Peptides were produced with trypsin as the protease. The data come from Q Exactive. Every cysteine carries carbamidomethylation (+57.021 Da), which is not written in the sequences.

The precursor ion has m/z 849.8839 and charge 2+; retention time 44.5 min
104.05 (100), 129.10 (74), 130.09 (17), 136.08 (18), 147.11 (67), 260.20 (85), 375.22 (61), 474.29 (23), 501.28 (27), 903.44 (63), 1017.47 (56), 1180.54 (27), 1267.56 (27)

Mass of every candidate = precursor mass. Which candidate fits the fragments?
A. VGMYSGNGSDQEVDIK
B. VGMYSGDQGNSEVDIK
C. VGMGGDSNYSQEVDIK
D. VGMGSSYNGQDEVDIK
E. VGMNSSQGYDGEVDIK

The answer is D, VGMGSSYNGQDEVDIK.

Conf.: high, 99%
Explained peaks: y1 at 147.11 | y2 at 260.20 | y3 at 375.22 | y4 at 474.29 | y8 at 903.44 | y9 at 1017.47 | y10 at 1180.54 | y11 at 1267.56 | y1-NH3 at 130.09 | a2 at 129.10 | imm M at 104.05 | imm Y at 136.08